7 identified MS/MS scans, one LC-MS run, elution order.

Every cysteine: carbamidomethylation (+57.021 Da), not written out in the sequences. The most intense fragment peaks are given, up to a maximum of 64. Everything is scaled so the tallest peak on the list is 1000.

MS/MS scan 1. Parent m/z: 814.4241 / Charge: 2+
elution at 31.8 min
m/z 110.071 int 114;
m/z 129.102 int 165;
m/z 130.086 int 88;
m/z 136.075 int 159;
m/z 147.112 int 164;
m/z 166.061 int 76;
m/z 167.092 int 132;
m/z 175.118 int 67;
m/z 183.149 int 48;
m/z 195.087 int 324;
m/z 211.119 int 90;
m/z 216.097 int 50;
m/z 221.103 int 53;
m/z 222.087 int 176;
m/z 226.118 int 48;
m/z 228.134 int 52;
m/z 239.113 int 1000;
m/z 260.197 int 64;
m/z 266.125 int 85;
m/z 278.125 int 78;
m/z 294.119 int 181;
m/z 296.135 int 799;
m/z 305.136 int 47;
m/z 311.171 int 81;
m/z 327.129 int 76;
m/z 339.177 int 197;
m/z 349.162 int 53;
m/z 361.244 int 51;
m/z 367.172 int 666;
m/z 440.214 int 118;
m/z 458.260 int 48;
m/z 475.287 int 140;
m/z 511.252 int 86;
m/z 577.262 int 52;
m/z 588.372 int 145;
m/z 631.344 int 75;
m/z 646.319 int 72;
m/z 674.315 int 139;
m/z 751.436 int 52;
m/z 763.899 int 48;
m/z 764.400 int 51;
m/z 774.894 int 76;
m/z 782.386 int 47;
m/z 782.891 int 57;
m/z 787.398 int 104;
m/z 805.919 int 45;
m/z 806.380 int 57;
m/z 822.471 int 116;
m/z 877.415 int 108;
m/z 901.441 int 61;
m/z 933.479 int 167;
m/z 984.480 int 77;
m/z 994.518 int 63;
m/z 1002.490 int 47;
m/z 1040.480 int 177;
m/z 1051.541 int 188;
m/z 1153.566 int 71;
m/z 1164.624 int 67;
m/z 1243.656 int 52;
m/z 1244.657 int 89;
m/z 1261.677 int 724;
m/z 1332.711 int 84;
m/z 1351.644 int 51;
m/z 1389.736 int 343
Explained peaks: imm H 110.071, y1-H2O 129.102, y1-NH3 130.086, imm Y 136.075, y1 147.112, internal HG-CO 167.092, internal HG 195.087, a2 211.119, internal NT 216.097, b2-H2O 221.103, internal GAP 226.118, internal IN 228.134, b2 239.113, y2 260.197, internal HGA 266.125, b3-H2O 278.125, b3 296.135, a4 339.177, b4-H2O 349.162, y3 361.244, b4 367.172, internal PLGGD 440.214, y4-NH3 458.260, y4 475.287, internal PLGGDA 511.252, y5 588.372, y12++ 631.344, y6 751.436, y15++ 763.899, y15++ isotope 764.400, p-NH3++ 805.919, b9 806.380, y7 822.471, b10 877.415, y9 994.518, b11 1040.480, y10 1051.541, b12 1153.566, y11 1164.624, y12-H2O 1243.656, y12-NH3 1244.657, y12 1261.677, y13 1332.711, y14 1389.736
Best candidate: THGAPLGGDAYINTIK
Reliability: 99%
Other candidates: nothing close

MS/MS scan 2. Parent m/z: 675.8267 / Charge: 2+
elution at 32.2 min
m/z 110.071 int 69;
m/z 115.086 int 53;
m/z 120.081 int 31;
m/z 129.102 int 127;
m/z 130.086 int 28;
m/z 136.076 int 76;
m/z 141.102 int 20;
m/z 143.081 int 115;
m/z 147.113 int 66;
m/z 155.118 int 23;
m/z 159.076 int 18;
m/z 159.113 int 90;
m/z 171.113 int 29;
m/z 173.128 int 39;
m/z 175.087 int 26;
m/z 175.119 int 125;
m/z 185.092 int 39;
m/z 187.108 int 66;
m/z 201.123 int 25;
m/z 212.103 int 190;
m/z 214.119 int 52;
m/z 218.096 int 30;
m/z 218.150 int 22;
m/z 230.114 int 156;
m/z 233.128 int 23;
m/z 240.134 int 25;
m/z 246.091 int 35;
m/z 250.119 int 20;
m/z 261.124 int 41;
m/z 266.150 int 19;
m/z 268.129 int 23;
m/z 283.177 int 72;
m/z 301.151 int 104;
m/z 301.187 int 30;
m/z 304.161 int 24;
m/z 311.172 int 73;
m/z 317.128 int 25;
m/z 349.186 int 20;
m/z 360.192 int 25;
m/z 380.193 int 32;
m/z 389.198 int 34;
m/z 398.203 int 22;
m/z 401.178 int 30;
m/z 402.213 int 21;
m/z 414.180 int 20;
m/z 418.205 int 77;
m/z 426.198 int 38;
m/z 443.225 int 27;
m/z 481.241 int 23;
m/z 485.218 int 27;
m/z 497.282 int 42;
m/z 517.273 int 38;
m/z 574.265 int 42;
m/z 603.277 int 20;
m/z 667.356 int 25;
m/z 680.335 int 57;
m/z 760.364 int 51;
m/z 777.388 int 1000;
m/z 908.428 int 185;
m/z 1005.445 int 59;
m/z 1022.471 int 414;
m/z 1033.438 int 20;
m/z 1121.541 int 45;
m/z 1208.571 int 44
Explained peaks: a2 115.086, imm Y 136.076, b2 143.081, internal AS 159.076, internal SV-CO 159.113, y1 175.119, internal SV 187.108, b3-H2O 212.103, internal VN 214.119, internal NM-CO 218.096, b3 230.114, internal PY-CO 233.128, internal NM 246.091, internal PY 261.124, internal SVN 301.151, y2 304.161, b4-H2O 311.172, internal PYV 360.192, y6-H2O++ 380.193, y6++ 389.198, y3-NH3 401.178, y3 418.205, b5-NH3 426.198, b5 443.225, y4 517.273, b6 574.265, internal PYVNE 603.277, y5 680.335, y6-NH3 760.364, y6 777.388, y7 908.428, y8-NH3 1005.445, y8 1022.471, y9 1121.541, y10 1208.571
Best candidate: AASVNMPYVNER
Reliability: 99%
Other candidates: nothing close
From protein: Small ribosomal subunit protein uS2 (rpsB, A0A2G9IGJ8)

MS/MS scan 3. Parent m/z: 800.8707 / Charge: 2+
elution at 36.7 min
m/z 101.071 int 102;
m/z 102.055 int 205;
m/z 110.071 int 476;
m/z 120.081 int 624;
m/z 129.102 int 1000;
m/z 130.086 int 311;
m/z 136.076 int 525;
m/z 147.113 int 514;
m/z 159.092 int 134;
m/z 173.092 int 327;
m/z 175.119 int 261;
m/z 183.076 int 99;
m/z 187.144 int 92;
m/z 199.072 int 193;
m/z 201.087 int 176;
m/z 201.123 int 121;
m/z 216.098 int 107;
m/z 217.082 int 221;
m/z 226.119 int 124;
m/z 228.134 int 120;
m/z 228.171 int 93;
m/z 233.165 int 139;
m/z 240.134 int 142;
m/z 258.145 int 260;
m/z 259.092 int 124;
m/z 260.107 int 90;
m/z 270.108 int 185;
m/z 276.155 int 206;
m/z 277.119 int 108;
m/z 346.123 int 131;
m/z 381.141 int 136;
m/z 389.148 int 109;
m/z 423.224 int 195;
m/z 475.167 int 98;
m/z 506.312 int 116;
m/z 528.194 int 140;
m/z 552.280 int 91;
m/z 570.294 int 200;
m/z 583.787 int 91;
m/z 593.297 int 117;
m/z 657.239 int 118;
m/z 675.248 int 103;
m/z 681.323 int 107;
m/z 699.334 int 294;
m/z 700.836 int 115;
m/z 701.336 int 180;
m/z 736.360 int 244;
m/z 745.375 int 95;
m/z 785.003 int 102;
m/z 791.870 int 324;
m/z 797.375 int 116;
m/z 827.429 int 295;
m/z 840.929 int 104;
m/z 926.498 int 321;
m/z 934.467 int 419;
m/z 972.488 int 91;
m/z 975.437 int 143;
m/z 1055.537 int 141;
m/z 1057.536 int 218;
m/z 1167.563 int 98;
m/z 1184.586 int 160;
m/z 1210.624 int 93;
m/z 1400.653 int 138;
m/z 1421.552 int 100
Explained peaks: a1 102.055, imm F 120.081, y1-H2O 129.102, y1-NH3 130.086, y1 147.113, a2 173.092, b2-H2O 183.076, internal SE-H2O 199.072, b2 201.087, internal SE 217.082, internal VK 228.171, y2-H2O 258.145, internal EE 259.092, b3-H2O 270.108, y2 276.155, internal EF 277.119, internal SEE 346.123, y3 423.224, internal SEEE 475.167, b5-H2O 528.194, y4-H2O 552.280, y4 570.294, y9-H2O++ 583.787, b6-H2O 657.239, b6 675.248, y5-H2O 681.323, y5 699.334, y11++ 700.836, y11++ isotope 701.336, p-H2O++ 791.870, y6 827.429, y7 926.498, y8 1055.537, y9-NH3 1167.563, y9 1184.586, y11 1400.653
Best candidate: EASEEEVKEFFEK
Reliability: 99%
Other candidates: nothing close

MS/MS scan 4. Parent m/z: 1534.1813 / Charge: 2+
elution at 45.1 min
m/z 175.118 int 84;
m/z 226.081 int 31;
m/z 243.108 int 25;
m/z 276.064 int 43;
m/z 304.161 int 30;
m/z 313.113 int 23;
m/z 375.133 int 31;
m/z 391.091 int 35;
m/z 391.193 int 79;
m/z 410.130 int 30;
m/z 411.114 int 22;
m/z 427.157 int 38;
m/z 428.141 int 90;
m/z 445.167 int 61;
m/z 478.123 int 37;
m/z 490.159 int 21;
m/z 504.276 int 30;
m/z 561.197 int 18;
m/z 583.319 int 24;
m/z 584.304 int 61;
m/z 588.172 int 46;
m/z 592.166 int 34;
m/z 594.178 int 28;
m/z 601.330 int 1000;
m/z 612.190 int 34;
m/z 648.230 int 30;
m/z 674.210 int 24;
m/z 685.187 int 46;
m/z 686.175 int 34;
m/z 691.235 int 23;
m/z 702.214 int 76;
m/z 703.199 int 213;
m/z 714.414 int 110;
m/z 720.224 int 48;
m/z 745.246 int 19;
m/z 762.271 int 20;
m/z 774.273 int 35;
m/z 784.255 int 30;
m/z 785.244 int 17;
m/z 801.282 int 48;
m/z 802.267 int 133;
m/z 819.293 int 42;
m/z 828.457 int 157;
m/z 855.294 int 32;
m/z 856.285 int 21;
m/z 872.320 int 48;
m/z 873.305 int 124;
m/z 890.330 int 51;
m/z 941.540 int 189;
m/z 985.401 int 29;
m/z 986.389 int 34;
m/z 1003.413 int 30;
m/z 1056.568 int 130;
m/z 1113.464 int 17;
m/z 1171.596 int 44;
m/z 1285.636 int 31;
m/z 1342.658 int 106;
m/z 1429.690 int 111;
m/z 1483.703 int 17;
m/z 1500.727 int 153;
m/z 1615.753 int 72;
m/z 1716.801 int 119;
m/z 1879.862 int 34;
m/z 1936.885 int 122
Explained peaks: y1 175.118, b2-NH3 226.081, b2 243.108, internal DC 276.064, y2 304.161, b3-NH3 313.113, internal CDV 375.133, internal DCD 391.091, y3 391.193, b4-H2O 427.157, b4-NH3 428.141, b4 445.167, internal SDCD 478.123, internal DCDV 490.159, y4 504.276, y5-H2O 583.319, y5-NH3 584.304, b5-NH3 588.172, y5 601.330, b6-H2O 702.214, b6-NH3 703.199, y6 714.414, b6 720.224, b7-H2O 801.282, b7-NH3 802.267, b7 819.293, y7 828.457, b8-H2O 872.320, b8-NH3 873.305, b8 890.330, y8 941.540, b9-H2O 985.401, b9-NH3 986.389, b9 1003.413, y9 1056.568, b10-H2O 1113.464, y10 1171.596, y11 1285.636, y12 1342.658, y13 1429.690, y14-NH3 1483.703, y14 1500.727, y15 1615.753, y16 1716.801, y17 1879.862, y18 1936.885
Best candidate: QNSDCDVAIQGYTDASGNDDINIPLSER
Reliability: 99%
Other candidates: nothing close

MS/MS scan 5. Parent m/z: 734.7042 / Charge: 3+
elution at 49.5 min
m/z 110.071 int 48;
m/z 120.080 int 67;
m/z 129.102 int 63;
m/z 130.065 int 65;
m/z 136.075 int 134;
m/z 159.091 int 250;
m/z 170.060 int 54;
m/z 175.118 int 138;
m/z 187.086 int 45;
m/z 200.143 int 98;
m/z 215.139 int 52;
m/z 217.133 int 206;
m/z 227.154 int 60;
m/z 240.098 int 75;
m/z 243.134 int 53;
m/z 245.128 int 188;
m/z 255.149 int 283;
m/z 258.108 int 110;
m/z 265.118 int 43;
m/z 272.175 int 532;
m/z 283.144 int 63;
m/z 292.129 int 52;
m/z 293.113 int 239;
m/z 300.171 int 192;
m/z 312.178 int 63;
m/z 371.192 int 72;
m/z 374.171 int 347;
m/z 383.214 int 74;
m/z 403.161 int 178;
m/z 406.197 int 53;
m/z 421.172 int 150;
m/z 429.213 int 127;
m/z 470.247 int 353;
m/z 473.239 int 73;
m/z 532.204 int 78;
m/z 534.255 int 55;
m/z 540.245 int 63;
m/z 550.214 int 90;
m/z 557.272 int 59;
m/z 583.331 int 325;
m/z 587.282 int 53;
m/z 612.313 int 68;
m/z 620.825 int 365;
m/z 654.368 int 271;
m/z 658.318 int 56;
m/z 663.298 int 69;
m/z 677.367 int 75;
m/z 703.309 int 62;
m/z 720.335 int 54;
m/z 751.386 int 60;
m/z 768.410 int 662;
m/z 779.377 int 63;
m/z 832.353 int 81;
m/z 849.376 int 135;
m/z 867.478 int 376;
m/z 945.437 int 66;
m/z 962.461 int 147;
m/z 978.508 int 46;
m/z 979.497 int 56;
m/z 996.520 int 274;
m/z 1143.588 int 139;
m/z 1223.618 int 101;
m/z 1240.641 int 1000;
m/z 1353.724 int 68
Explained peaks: imm H 110.071, imm F 120.080, imm Y 136.075, imm W 159.091, y1 175.118, internal LE-CO 215.139, internal PF-CO 217.133, internal EQ-H2O 240.098, internal LE 243.134, internal PF 245.128, internal EQ 258.108, internal YE-CO 265.118, a2 272.175, internal QY 292.129, internal YE 293.113, b2 300.171, y2 312.178, internal LEQ 371.192, internal PFE 374.171, y3 383.214, internal EQY-H2O 403.161, internal YEI 406.197, internal EQY 421.172, b3 429.213, y4 470.247, internal PFEV 473.239, internal LEQY 534.255, b4-NH3 540.245, internal EQYE 550.214, b4 557.272, y5 583.331, internal PFEVN 587.282, y11-NH3++ 612.313, y11++ 620.825, y6 654.368, internal PFEVNA 658.318, y12++ 677.367, b5-NH3 703.309, b5 720.335, y7-NH3 751.386, y7 768.410, b6-NH3 832.353, b6 849.376, y8 867.478, b7-NH3 945.437, b7 962.461, y9-H2O 978.508, y9-NH3 979.497, y9 996.520, y10 1143.588, y11-NH3 1223.618, y11 1240.641, y12 1353.724
Best candidate: WLEQYEIPFEVNALSAHR
Reliability: 99%
Other candidates: nothing close
From protein: N5-carboxyaminoimidazole ribonucleotide mutase (purE, A0A2M8TVV9)

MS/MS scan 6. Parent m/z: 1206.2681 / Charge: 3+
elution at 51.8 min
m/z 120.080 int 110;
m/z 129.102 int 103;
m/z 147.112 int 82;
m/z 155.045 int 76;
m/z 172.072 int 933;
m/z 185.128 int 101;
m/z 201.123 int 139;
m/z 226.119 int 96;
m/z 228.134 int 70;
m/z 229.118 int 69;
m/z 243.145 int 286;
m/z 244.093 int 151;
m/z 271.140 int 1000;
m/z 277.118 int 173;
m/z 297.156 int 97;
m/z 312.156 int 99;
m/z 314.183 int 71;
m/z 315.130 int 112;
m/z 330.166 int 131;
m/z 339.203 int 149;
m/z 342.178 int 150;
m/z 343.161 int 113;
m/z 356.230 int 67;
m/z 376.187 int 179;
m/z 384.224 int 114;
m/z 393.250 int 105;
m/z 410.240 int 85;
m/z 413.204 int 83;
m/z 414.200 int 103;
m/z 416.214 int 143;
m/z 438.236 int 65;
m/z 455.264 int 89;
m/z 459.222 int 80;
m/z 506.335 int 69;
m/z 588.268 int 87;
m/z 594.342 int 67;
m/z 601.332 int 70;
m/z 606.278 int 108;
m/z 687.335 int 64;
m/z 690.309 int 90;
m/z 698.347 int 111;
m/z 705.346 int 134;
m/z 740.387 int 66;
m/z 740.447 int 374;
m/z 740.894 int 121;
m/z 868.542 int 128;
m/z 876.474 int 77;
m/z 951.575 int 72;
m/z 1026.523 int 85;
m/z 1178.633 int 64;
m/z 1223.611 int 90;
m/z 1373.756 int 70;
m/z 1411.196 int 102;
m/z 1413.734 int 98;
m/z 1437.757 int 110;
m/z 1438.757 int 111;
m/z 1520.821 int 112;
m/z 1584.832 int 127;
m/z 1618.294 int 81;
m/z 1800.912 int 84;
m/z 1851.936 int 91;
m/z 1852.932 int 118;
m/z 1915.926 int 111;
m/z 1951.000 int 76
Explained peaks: imm F 120.080, y1-H2O 129.102, y1 147.112, b2-NH3 155.045, b2 172.072, internal IA 185.128, internal VT 201.123, internal GAV 228.134, internal EV 229.118, a3 243.145, internal ADG 244.093, b3 271.140, internal FE 277.118, internal EVT-H2O 312.156, internal ADGA 315.130, internal EVT 330.166, internal DGAV 343.161, a4 356.230, internal VFE 376.187, b4 384.224, y3 393.250, b5-NH3 438.236, b5 455.264, y4 506.335, internal PHLFV 594.342, b8 698.347, y6 740.447, y7 868.542, y8-CH4SO 951.575, y9 1178.633, y12-CH4SO 1373.756, y12 1437.757, y12 isotope 1438.757, y13-CH4SO 1520.821, y13 1584.832, y15 1800.912, y16-CH4SO 1851.936, y16-CH4SO isotope 1852.932, y16 1915.926, y17-CH4SO 1951.000
Best candidate: GNVIADGAVFEVTEVTVDTDFGTTYM[Oxidation]KPHLFVK
Reliability: 90%
Other candidates: nothing close
From protein: Lipocalin-like domain-containing protein (CTM62_06575, A0A2D3L7J4)

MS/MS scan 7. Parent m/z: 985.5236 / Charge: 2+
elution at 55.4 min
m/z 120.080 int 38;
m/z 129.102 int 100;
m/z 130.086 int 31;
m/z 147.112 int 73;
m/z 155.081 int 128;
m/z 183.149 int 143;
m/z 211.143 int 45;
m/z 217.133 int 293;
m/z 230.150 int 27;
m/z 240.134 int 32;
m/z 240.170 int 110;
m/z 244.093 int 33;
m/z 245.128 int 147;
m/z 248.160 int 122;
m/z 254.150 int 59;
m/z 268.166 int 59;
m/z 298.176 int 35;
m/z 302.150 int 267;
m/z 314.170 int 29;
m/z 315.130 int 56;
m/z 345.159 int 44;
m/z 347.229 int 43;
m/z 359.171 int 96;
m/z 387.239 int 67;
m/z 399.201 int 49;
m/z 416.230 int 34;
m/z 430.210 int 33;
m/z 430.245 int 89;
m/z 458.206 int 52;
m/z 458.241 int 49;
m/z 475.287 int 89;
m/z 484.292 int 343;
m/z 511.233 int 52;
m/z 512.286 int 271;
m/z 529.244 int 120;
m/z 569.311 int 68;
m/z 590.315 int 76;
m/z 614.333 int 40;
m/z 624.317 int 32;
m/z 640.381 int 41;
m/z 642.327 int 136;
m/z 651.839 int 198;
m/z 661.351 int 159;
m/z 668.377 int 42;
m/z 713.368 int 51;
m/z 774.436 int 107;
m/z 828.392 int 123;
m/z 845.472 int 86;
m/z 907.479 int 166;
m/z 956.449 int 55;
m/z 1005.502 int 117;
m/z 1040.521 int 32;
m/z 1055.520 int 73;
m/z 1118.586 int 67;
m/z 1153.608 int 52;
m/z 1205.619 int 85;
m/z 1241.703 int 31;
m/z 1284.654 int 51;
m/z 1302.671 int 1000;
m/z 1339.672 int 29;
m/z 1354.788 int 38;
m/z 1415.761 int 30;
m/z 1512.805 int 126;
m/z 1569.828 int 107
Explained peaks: imm F 120.080, a2 129.102, y1-NH3 130.086, y1 147.112, internal GP 155.081, internal PI-CO 183.149, internal PI 211.143, internal PF-CO 217.133, y2-H2O 230.150, internal DQ 244.093, internal PF 245.128, y2 248.160, b3 254.150, internal GPI 268.166, internal IPS 298.176, internal PFG 302.150, internal ADQ 315.130, internal LCA 345.159, y3 347.229, internal PFGP 399.201, a5 430.245, internal PSLC 458.206, b5 458.241, y4 475.287, internal PFGPI 512.286, internal PSLCA 529.244, y5 590.315, a7 640.381, internal PSLCAI 642.327, y12++ 651.839, y6 661.351, b7 668.377, y7 774.436, y8 845.472, y17++ 907.479, y9 1005.502, y10 1118.586, y11 1205.619, y12-H2O 1284.654, y12 1302.671, y13 1415.761, y14 1512.805, y15 1569.828
Best candidate: GVPFGPIPSLCAIADQVTK
Reliability: 99%
Other candidates: nothing close
From protein: Thymidine kinase (tdk, A0AAJ3VER4)

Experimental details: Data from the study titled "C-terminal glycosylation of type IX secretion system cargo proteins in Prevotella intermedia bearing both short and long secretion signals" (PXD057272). Biological source: Prevotella intermedia ATCC 25611 = DSM 20706. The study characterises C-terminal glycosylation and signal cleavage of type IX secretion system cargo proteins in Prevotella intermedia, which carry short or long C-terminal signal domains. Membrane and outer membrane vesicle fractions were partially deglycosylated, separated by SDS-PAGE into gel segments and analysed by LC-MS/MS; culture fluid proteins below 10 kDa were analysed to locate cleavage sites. Conditions of this sample: strain: ATCC 25611; medium: brain-heart infusion and tryptic soy broth with hemin, vitamin K and cysteine; time: 24 h growth. Digestion protease: trypsin. Measurements were performed with Orbitrap Fusion Lumos as the instrument.